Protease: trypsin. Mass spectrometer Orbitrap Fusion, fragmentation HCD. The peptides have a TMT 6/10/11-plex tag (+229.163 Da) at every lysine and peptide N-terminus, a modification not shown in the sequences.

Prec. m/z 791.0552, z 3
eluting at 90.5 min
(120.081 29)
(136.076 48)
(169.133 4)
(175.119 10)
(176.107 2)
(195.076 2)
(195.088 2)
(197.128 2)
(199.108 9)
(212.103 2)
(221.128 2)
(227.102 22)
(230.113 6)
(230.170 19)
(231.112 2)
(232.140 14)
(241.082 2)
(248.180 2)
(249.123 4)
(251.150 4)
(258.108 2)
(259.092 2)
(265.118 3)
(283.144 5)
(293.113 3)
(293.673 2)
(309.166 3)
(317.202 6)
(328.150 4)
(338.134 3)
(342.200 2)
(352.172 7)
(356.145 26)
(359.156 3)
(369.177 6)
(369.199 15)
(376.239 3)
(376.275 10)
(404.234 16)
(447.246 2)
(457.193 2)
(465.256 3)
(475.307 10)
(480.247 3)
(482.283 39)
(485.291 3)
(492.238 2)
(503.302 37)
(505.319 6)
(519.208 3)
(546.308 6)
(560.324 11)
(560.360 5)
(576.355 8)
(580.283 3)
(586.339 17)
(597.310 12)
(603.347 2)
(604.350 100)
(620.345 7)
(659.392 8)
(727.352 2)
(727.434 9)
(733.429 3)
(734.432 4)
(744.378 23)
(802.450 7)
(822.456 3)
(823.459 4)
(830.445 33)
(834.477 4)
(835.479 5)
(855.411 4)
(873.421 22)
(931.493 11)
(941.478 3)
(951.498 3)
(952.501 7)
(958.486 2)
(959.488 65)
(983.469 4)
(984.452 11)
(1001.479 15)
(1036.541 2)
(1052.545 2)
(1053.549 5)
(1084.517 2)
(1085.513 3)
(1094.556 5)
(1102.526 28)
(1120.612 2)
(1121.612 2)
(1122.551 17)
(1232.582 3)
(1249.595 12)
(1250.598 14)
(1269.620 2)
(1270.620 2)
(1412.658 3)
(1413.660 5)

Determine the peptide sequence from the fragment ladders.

For the precursor at m/z 791.0552 in charge state 3+, the neutral mass is 2370.144 Da.

Start at 19.018 (water plus a proton) and follow the y series from the C-terminus:
y1 175.119: +156.101 = R
y2 232.140: +57.021 = G
y3 369.199: +137.059 = H
y4 482.283: +113.084 = L/I
y5 597.310: +115.027 = D
y6 744.378: +147.068 = F
y7 873.421: +129.043 = E
y8 1001.479: +128.058 = Q
y9 1102.526: +101.047 = T
y10 1249.595: +147.069 = F
y11 1412.658: +163.063 = Y
Difference between MH+ and the last y ion: 958.49 = residues not identified by this step

Reading from the N-terminal end, the b series starts at a proton (1.007):
b1 317.202: +316.195 = S with the terminal +229.16
b2 404.234: +87.032 = S
b3 503.302: +99.068 = V
b4 604.350: +101.048 = T
b6 830.445: +226.095 = a gap, perhaps E + P
b7 959.488: +129.043 = E
b8 1122.551: +163.063 = Y
b9 1269.620: +147.069 = F

From these steps alone: SSVT[226.095 Da]EYFTQEFDLHGR. L = Leu or Ile.

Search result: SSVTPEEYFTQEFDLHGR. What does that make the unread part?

- PE: calculated 226.095, observed 226.095
Peptide mass: 2370.133 Da (calculated).

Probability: 0.99
Explained peaks: {"imm. F": 120.081, "imm. Y": 136.076, "y1": 175.119, "int HG": 195.088, "int TP": 199.108, "int TQ-H2O": 212.103, "int FT-CO": 221.128, "int PE": 227.102, "int TQ": 230.113, "intact tag": 230.170, "int FT-H2O": 231.112, "y2": 232.140, "int EE-H2O": 241.082, "int FT": 249.123, "int LH": 251.150, "int QE": 258.108, "int EE": 259.092, "int EY-CO": 265.118, "int EY": 293.113, "b1": 317.202, "int TPE": 328.150, "int PEE-H2O": 338.134, "y3-NH3": 352.172, "int PEE": 356.145, "int TQE": 359.156, "y3": 369.199, "a2": 376.239, "b2": 404.234, "int TPEE": 457.193, "y4-NH3": 465.256, "a3": 475.307, "y4": 482.283, "b3-H2O": 485.291, "y8-H2O(2+)": 492.238, "b3": 503.302, "int PEEY": 519.208, "a4": 576.355, "y5-NH3": 580.283, "b4-H2O": 586.339, "y5": 597.310, "b4": 604.350, "y6-NH3": 727.352, "y6": 744.378, "a6": 802.450, "b6": 830.445, "y7-H2O": 855.411, "y7": 873.421, "a7": 931.493, "b7-H2O": 941.478, "b7": 959.488, "y8-H2O": 983.469, "y16(2+)": 984.452, "y8": 1001.479, "y9-H2O": 1084.517, "a8": 1094.556, "y9": 1102.526, "b8": 1122.551, "y10": 1249.595, "y10 M+1": 1250.598, "b9": 1269.620, "b9 M+1": 1270.620, "y11": 1412.658, "y11 M+1": 1413.660}
Likely co-fragmented peptide: TSQLYETPVGDITIDEK [z=3] - y1 376.275, y2 505.319, b3 546.308, y3 620.345, b4 659.392, y4 733.429, b5 822.456, y5 834.477, b6 951.498, b7 1052.545